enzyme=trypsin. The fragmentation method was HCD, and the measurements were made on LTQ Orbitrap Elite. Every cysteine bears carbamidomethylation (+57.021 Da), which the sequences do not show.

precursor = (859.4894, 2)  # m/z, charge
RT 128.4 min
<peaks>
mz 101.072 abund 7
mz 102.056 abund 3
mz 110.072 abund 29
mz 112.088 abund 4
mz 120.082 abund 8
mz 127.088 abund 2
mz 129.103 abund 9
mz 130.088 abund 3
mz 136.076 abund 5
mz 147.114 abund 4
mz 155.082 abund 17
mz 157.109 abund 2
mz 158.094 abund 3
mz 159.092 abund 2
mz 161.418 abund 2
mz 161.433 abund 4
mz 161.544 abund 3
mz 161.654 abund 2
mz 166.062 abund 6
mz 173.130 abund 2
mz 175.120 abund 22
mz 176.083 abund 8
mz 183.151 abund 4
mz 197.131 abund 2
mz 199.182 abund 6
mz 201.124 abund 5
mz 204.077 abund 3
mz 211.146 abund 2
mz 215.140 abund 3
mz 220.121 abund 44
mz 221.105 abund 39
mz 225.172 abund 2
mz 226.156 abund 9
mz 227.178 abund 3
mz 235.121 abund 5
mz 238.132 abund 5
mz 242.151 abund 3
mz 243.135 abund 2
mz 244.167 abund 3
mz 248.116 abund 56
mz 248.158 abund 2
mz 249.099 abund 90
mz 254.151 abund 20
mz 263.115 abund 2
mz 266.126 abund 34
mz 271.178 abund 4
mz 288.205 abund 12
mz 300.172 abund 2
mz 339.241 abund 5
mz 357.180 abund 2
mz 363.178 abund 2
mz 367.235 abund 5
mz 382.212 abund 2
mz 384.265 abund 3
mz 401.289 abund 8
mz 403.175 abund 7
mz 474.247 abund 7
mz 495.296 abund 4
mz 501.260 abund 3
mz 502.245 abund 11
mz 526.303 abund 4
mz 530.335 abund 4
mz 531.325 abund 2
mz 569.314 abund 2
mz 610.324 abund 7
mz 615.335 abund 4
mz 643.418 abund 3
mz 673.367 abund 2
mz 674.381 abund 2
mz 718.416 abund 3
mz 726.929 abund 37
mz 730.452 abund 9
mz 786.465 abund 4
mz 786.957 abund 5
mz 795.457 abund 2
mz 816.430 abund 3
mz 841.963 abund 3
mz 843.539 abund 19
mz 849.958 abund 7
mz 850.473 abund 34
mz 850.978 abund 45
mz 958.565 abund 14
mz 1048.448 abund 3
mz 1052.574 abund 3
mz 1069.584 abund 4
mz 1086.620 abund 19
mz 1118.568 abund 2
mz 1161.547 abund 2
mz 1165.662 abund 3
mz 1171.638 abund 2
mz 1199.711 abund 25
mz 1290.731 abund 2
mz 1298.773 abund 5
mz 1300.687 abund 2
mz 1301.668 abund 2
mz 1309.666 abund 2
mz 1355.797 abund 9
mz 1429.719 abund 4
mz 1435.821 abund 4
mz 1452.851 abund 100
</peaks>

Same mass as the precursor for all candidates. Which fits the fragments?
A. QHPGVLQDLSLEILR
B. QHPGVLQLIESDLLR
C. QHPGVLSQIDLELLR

A fits best. Matches (b and y ions) = 17 for A, 13 for B and 14 for C.

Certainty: 99%
Peak annotations:
ion	m/z
y13	1452.851
b2-NH3	249.099
b2-H2O	248.116
p-NH3++	850.978
y13++	726.929
b2	266.126
p-H2O++	850.473
immonium H	110.072
y10	1199.711
y1	175.120
PGV internal	254.151
y9	1086.620
y7	843.539
PG internal	155.082
y8	958.565
y2	288.205
b5-NH3	502.245
y12	1355.797
y6	730.452
y3	401.289
b4-NH3	403.175
PGVLQD internal	610.324
a1	101.072
IL-CO internal	199.182
HP internal	235.121
PGVL internal	367.235
y11	1298.773
LS internal	201.124
y14-NH3++	786.957
a2	238.132
y14-H2O++	786.465
immonium R-NH3	112.088
b6-NH3	615.335
y2-NH3	271.178
y13-NH3	1435.821
y4	530.335
y9-NH3	1069.584
PGVLQ internal	495.296
y1-NH3	158.094
IL internal	227.178
LQ internal	242.151
y5	643.418
y3-NH3	384.265
y13-NH3++	718.416
immonium E	102.056
LE-CO internal	215.140
b5-H2O	501.260
y14++	795.457
LS-CO internal	173.130
LE internal	243.135
PG-CO internal	127.088
b3	363.178
LQD internal	357.180
y1-H2O	157.109